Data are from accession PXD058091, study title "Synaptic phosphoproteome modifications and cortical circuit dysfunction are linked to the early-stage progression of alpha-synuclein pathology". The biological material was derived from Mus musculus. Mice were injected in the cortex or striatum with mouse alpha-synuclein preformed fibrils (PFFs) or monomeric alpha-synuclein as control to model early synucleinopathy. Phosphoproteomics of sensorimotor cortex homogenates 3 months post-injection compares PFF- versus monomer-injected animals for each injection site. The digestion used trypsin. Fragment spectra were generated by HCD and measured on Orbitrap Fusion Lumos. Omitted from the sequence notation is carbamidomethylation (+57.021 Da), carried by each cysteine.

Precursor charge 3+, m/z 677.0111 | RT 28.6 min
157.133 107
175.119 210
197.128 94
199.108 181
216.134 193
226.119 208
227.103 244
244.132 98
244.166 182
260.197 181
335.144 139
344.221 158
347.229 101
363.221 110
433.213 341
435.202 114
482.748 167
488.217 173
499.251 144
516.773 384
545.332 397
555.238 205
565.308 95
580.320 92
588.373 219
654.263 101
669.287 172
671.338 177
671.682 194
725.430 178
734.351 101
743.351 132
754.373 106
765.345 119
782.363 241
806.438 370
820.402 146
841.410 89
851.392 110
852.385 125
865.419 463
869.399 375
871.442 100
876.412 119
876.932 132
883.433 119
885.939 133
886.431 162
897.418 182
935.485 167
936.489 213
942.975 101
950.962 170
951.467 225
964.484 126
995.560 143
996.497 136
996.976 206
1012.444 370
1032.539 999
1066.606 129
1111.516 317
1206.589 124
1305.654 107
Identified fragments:
* 260.20 = y(2) +IK
* 347.23 = y(3) +S
* 545.33 = y(5) +PT
* 806.44 = y(7) +FN
* 935.49 = y(8) +E
* 1032.54 = y(9) +P
* 516.77 = y(9) 2+
* 950.96 = y(16) 2+
* 555.24 = b(4)
* 669.29 = b(5) +N
* 335.14 = b(5) 2+
* 782.36 = b(6) +L
* 869.40 = b(7) +S
* 435.20 = b(7) 2+
* 499.25 = b(8) 2+ +K
* 765.35 = b(6)-NH3
* 851.39 = b(7)-H2O
* 734.35 = b(12)-NH3 2+
* 876.41 = b(15)-H2O 2+
* 754.37 = a(6)
* 671.34 = prec-NH3 3+
* 488.22 = PEFN internal
* 951.47 = y(16) 2+ 13C
Best candidate: KCEHNLSKPEFNPTSIK
Est. probability: 99%
Mods: only the fixed ones | Elemental formula: C88H141N25O28S | Monoisotopic mass: 2028.0099 Da | Error: +0.8 ppm | Intensity explained: 43% | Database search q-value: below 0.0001 | Protein: Dynactin subunit 4 (Dctn4, Q8CBY8) | Organism: Mus musculus | Residues whose order the peaks leave open: C2-H4, F11-N12, P13-T14, I16-K17